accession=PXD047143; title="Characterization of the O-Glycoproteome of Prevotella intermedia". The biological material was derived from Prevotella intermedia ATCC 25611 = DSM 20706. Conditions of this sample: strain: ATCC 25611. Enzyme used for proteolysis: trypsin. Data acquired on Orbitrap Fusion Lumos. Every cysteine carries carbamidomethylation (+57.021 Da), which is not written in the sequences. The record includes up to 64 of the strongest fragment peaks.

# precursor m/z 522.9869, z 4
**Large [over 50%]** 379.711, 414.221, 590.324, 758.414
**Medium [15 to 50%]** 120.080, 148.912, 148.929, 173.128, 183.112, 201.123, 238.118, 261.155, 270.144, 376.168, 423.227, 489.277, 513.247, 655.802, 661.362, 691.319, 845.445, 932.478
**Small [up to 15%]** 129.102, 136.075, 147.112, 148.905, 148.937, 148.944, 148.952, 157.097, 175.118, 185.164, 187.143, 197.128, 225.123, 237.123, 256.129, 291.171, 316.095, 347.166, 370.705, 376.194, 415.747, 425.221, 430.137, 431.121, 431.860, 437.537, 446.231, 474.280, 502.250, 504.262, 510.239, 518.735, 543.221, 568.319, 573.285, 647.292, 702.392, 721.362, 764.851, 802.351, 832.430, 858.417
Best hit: QGM(+15.99)DLFASNNHHFQVGDR
Reliability: fairly high, 90%
Competing matches: none
Chemical formula: C88H129N29O29S
Precursor mass error: -2.2 ppm
Matched intensity: 18%
Bond coverage: 8 of 17
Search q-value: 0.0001
Measured neutral mass: 2087.918 Da
Peak annotations:
120.080,imm(F)
175.118,y1
316.095,b3-NH3
347.166,y3
430.137,b4-H2O
431.121,b4-NH3
437.537,y11^3
446.231,y4
510.239,y13^3
518.735,precursor-NH3^4
543.221,b5-H2O
647.292,y11-NH3^2
655.802,y11^2
691.319,y12^2
721.362,y6
764.851,y13^2
858.417,y7
Further peaks fit a co-eluting peptide: LSSPATLNSR, 2+, precursor 523.28. Ions: b2 201.123, y3 376.194, y4 489.277, y5 590.324, y6 661.362, y7 758.414, y8 845.445, y9 932.478